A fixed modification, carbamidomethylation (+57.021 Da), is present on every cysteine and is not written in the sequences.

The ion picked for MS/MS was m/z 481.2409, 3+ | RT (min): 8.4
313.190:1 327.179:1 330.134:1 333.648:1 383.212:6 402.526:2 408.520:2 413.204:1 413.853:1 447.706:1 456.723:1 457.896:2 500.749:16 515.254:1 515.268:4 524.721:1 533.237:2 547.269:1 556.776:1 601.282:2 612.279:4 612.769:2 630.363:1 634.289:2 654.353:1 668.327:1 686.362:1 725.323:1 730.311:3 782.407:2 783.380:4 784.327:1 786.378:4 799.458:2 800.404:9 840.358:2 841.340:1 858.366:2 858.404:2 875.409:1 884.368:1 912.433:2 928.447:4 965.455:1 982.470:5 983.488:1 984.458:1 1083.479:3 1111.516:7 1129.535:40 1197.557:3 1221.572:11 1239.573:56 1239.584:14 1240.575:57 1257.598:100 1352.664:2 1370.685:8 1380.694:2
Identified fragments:
ion	m/z
y9	1129.535
b4	313.190
b6	515.268
b8	786.378
b10²⁺	515.254
b12²⁺	634.289
y9-H2O	1111.516
b7-NH3	654.353
b7-H2O²⁺	327.179
b11-H2O²⁺	556.776
Assignment: IGAAMARDQDTHR [0.80]
Observed mass: 1440.701 Da

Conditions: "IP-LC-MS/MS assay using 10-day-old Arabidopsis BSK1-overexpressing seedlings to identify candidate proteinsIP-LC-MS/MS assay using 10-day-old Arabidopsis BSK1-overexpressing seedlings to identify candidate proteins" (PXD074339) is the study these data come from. The sample was taken from Arabidopsis thaliana. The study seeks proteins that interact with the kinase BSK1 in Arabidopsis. The sample: material: seedlings; time: 10 days; extract: anti-GFP immunoprecipitation. Enzymatic digestion was performed using trypsin. MS instrument: timsTOF Pro | fragmentation: CID.